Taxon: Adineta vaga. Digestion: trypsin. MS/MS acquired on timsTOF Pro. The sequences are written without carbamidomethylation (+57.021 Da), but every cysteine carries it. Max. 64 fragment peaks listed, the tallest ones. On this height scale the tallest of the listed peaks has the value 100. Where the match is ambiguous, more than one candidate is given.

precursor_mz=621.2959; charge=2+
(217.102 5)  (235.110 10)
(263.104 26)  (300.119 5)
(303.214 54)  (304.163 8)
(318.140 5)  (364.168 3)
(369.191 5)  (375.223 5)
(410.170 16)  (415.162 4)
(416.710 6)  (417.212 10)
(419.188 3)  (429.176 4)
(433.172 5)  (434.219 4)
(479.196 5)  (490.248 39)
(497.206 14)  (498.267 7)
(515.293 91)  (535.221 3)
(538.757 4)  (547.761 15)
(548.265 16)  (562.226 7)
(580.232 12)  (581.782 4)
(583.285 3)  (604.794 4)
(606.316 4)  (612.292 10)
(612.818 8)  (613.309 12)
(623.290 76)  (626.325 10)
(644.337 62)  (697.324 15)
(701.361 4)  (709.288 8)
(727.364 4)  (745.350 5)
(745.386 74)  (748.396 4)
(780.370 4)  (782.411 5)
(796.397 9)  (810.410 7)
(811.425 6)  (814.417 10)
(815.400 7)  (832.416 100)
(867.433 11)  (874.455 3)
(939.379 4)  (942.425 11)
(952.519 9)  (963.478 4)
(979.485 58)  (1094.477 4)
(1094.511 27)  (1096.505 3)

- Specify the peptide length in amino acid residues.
  10 residues.

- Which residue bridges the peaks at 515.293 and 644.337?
  Gap 129.044: glutamate (E), residue mass 129.043.

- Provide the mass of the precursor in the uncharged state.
  The neutral mass is 1240.577 Da, from (m/z − 1.00728) × 2.

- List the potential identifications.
  FDYATEPN[Deamidated]KR - secure, 99%

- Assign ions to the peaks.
  235.110 is a2, 263.104 is b2, 303.214 is y2, 479.196 is b4-H2O, 490.248 is y8^2, 497.206 is b4, 498.267 is y4-NH3, 515.293 is y4, 538.757 is y9-H2O^2, 547.761 is y9^2, 548.265 is y9^2 isotope, 580.232 is b5-H2O, 612.292 is prec-H2O^2, 626.325 is y5-H2O, 644.337 is y5, 709.288 is b6-H2O, 727.364 is y6-H2O, 745.386 is y6, 939.379 is b8, 979.485 is y8, 1094.511 is y9

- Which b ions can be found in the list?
  b2, b4 and b8.

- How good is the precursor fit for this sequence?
  The theoretical value, m/z 621.2935, yields a relative error of +3.9 ppm.

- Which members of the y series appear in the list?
  y2, y4, y5, y6, y8 and y9.

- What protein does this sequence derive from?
  Probable D-lactate dehydrogenase, mitochondrial (IZO911_LOCUS10058, A0A813WDS7, Adineta steineri), residues 325 to 334; it is shared, with other genes numbering 7.